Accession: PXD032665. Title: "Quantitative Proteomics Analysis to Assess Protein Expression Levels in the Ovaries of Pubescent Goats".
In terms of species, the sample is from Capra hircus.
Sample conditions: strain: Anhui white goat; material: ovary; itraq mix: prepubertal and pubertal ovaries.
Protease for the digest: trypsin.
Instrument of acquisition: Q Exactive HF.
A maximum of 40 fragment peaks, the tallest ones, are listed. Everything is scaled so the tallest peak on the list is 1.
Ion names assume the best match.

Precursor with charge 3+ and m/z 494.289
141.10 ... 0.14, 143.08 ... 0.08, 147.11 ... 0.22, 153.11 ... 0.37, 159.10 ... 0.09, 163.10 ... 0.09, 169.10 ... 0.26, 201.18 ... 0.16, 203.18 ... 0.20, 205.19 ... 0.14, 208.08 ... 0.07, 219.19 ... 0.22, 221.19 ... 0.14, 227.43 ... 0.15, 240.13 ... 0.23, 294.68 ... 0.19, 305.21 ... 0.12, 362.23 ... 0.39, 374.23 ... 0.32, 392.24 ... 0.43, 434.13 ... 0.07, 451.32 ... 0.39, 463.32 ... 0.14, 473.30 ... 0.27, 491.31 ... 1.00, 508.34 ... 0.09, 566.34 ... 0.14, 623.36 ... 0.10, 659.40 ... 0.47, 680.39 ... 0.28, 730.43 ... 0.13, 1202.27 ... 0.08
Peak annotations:
ion	m/z
int. AA	143.08
int. PA	169.10
int. PAA	240.13
b_1	392.24
y_1	451.32
a_2	463.32
b_2-H2O	473.30
b_2	491.31
y_2	566.34
y_3	623.36
b_4	659.40
y_4	680.39
b_5	730.43
Proposed sequence: [iTRAQ8plex]-SVPAAAGGDK[iTRAQ8plex] (prob. 99%)
PTMs: an iTRAQ 8-plex tag on the N-terminus and an iTRAQ 8-plex tag on K10
Molecular formula: C50[13C]14H109N17[15N]2O20
Calculated mass: 1479.8507 Da
Share of listed intensity explained: 55%
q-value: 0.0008
Order taken from the database: P3-A4